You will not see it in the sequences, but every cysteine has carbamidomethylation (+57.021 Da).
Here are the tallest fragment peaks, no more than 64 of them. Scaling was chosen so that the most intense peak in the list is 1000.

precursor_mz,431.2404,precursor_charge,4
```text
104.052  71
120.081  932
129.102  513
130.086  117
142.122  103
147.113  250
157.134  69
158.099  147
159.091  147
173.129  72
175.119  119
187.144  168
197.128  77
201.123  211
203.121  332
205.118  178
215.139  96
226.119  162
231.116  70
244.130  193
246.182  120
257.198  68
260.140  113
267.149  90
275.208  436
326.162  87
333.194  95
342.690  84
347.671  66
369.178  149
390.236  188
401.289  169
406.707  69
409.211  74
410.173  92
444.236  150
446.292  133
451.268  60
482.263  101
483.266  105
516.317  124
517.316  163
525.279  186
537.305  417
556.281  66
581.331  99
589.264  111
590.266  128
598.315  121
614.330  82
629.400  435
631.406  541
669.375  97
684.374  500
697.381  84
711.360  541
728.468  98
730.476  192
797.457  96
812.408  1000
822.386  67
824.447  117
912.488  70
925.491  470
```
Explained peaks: 147.113 = y1+ +K; 275.208 = y2+ +K; 390.236 = y3+ +D; 537.305 = y4+ +F; 684.374 = y5+ +F; 342.690 = y5++; 797.457 = y6+ +I; 912.488 = y7+ +D; 215.139 = b2+ +IT; 925.491 = b8+; 129.102 = y1-H2O+; 130.086 = y1-NH3+; 257.198 = y2-H2O+; 197.128 = b2-H2O+; 187.144 = a2+; 369.178 = internal-PGVD; 410.173 = internal-FFD; 444.236 = internal-TWR; 482.263 = internal-PGVDI; 120.081 = imm F; 159.091 = imm W
Shortlist:
* ITWRPGVDIFFDKK [99%]
Monoisotopic mass: 1720.9301 Da
Share of listed intensity explained: 42%
Bonds covered: 8 of 13
Neutral mass: 1720.932 Da
Another precursor seems to contribute: MVLDLLR [z=2] - 175.119 = y1+; 231.116 = b2+; 401.289 = y3+; 516.317 = y4+; 629.400 = y5+; 728.468 = y6+

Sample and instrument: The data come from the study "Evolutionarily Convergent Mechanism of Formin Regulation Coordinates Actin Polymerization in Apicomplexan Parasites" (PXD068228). Origin (species): Toxoplasma gondii ME49. Digestion of the proteins employed trypsin. Measurements were performed with Orbitrap Eclipse as the instrument.